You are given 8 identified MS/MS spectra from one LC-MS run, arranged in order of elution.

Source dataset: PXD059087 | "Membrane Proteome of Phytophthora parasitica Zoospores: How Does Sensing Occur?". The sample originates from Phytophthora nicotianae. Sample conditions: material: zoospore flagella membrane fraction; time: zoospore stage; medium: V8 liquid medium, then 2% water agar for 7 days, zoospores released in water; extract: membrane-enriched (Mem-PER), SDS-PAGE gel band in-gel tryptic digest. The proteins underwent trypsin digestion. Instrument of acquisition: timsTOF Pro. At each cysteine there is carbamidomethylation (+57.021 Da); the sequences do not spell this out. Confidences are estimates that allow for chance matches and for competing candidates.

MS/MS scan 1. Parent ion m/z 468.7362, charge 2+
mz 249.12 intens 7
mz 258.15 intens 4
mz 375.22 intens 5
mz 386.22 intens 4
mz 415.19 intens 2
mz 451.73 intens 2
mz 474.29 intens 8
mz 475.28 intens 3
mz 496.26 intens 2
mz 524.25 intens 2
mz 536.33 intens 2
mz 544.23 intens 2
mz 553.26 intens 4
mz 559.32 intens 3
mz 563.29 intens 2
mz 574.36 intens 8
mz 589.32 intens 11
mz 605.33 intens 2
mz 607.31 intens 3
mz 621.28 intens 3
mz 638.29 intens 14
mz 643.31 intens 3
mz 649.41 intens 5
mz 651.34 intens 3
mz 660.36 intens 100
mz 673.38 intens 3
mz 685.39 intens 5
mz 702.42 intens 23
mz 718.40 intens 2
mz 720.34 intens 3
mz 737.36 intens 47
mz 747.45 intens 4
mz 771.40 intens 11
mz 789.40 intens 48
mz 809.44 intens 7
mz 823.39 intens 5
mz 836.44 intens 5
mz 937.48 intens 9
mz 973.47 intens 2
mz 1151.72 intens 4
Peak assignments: 375.22: y(3); 474.29: y(4); 589.32: y(5); 660.36: y(6); 789.40: y(7); 258.15: y(2)-H2O; 771.40: y(7)-H2O; 643.31: b(6)-H2O; 249.12: a(2)
Assignment: FEADVVEK - 99%
Monoisotopic mass: 935.4600 Da; Share of listed intensity explained: 51%; Precursor neutral mass: 935.458 Da

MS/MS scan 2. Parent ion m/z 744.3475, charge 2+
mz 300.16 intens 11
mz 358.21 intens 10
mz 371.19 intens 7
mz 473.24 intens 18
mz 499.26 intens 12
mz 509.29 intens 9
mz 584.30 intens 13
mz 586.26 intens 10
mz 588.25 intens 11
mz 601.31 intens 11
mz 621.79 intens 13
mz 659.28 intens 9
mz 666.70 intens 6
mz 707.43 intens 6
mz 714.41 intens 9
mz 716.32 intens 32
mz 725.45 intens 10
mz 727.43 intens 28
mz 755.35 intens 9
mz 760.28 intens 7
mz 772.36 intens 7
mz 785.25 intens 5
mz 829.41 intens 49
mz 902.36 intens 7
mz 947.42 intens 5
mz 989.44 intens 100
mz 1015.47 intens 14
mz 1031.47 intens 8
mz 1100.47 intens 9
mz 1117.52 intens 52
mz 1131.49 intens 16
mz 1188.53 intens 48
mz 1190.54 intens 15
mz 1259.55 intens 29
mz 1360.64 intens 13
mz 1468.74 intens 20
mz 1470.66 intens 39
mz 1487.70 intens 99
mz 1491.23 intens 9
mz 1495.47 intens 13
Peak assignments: 358.21: y(3); 473.24: y(4); 601.31: y(5); 716.32: y(6); 829.41: y(7); 989.44: y(8); 1188.53: y(10); 1259.55: y(11); 300.16: b(3); 371.19: b(4); 499.26: b(5); 659.28: b(6); 772.36: b(7); 1015.47: b(9); 1100.47: y(9)-NH3; 586.26: y(10)-NH3²⁺; 755.35: b(7)-NH3
Assignment: DLAAQCLDQDPNK - 99%
Monoisotopic mass: 1486.6722 Da; Share of listed intensity explained: 48%; Precursor neutral mass: 1486.680 Da

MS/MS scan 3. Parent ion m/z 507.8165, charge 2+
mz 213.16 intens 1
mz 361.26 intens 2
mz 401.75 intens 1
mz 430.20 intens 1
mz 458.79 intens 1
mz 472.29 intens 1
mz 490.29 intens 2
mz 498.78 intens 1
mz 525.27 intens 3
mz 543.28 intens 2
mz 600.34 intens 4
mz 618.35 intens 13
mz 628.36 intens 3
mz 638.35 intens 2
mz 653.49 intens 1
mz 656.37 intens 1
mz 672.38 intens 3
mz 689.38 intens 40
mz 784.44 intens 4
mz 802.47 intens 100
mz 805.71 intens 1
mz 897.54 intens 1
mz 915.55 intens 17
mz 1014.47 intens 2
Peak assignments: 490.29: y(4); 618.35: y(5); 689.38: y(6); 802.47: y(7); 915.55: y(8); 213.16: b(2); 600.34: y(5)-H2O; 897.54: y(8)-H2O; 430.20: AQET internal
Assignment: VLLAQETLK - 99%
Monoisotopic mass: 1013.6121 Da; Share of listed intensity explained: 86%; Precursor neutral mass: 1013.618 Da

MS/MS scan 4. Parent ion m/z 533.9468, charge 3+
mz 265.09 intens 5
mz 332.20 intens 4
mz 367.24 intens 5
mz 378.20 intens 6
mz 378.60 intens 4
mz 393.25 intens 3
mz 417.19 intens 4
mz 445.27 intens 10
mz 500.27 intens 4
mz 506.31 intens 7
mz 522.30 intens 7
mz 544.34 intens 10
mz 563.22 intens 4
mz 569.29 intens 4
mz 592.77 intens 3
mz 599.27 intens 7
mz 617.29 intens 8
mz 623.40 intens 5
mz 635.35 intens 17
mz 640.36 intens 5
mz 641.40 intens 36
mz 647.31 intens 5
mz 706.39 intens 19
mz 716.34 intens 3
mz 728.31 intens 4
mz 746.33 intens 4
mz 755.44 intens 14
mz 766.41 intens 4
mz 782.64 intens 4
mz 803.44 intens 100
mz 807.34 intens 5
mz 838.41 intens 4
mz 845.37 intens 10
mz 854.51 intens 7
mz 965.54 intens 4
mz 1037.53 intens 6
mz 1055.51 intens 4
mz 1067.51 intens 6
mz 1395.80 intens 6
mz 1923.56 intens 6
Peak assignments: 445.27: y(4); 544.34: y(5); 641.40: y(6); 755.44: y(7); 854.51: y(8); 617.29: b(6); 746.33: b(7); 965.54: y(9)-H2O; 599.27: b(6)-H2O; 728.31: b(7)-H2O
Assignment: TLSDEAEVNPVIGQK - 90%
Monoisotopic mass: 1598.8152 Da; Share of listed intensity explained: 28%; Precursor neutral mass: 1598.819 Da

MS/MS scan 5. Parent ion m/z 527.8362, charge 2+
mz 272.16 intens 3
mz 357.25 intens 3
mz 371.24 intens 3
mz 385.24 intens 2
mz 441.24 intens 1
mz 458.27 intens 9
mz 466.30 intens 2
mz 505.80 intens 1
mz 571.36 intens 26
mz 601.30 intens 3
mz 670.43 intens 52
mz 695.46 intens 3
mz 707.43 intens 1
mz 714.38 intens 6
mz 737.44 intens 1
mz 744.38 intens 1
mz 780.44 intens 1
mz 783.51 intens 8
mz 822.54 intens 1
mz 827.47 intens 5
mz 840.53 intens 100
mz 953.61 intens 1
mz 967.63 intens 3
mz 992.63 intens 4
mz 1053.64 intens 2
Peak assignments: 371.24: y(3); 458.27: y(4); 571.36: y(5); 670.43: y(6); 783.51: y(7); 840.53: y(8); 953.61: y(9); 272.16: b(3); 385.24: b(4); 441.24: y(4)-NH3; 466.30: b(5)-H2O; 357.25: a(4)
Assignment: TIGIVISPVR - 99%
Monoisotopic mass: 1053.6546 Da; Share of listed intensity explained: 86%; Precursor neutral mass: 1053.658 Da

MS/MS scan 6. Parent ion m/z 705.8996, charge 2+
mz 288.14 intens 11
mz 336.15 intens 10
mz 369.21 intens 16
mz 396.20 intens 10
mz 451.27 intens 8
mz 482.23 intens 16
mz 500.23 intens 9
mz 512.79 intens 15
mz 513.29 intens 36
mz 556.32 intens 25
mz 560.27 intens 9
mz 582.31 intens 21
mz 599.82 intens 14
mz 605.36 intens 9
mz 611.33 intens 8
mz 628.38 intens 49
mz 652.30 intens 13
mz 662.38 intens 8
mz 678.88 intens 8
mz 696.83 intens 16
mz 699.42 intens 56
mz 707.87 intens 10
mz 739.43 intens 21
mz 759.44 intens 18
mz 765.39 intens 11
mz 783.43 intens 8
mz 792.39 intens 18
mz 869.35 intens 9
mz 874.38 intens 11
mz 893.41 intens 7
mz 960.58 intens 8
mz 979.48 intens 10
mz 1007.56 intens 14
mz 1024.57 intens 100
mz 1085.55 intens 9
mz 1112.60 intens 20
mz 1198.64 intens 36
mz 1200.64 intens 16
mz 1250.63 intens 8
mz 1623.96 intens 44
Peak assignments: 628.38: y(6); 699.42: y(7); 1024.57: y(10); 512.79: y(10)²⁺; 1198.64: y(12); 599.82: y(12)²⁺; 783.43: b(8); 1007.56: y(10)-NH3; 369.21: b(4)-H2O
Assignment: VLSSPDLAPGDLVK - 90%
Monoisotopic mass: 1409.7766 Da; Share of listed intensity explained: 41%; Precursor neutral mass: 1409.785 Da

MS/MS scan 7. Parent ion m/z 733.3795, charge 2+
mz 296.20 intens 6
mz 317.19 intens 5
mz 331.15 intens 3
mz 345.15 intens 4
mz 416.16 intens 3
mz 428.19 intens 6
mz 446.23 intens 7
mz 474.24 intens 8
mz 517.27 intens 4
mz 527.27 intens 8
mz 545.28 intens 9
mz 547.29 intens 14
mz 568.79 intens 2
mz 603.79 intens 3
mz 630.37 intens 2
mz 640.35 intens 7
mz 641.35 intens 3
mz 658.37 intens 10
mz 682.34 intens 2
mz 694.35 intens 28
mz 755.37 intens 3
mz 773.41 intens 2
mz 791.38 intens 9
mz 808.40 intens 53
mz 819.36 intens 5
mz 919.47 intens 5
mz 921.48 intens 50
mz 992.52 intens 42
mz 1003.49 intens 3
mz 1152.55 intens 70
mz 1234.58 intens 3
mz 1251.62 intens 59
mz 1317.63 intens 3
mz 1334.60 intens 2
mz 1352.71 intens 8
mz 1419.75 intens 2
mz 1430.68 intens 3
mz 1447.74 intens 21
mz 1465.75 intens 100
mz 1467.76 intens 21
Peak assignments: 317.19: y(3); 446.23: y(4); 547.29: y(5); 694.35: y(6); 808.40: y(7); 921.48: y(8); 992.52: y(9); 1152.55: y(10); 1251.62: y(11); 474.24: b(4); 545.28: b(5); 658.37: b(6); 919.47: b(8); 791.38: y(7)-NH3; 1234.58: y(11)-NH3; 296.20: b(3)-H2O; 527.27: b(5)-H2O; 640.35: b(6)-H2O; 755.37: b(7)-NH3; 1003.49: b(9)-NH3; 630.37: a(6); 1465.75: parent; 331.15: VCA internal
Assignment: LTVCALNFTEAAR - 99%
Monoisotopic mass: 1464.7395 Da; Share of listed intensity explained: 84%; Precursor neutral mass: 1464.744 Da

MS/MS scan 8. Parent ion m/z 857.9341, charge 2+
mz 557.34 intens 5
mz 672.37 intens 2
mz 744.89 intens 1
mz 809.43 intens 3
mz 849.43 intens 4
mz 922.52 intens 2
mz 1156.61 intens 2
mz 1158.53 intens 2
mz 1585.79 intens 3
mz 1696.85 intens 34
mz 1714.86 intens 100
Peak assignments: 557.34: y(5); 672.37: y(6); 809.43: y(7); 922.52: y(8); 1156.61: y(10); 744.89: y(13)²⁺; 1585.79: y(14); 1158.53: b(10); 849.43: parent-NH3²⁺; 1714.86: parent
Assignment: EPNFASFLHDPTIAR - 90%
Monoisotopic mass: 1713.8475 Da; Share of listed intensity explained: 78%; Precursor neutral mass: 1713.854 Da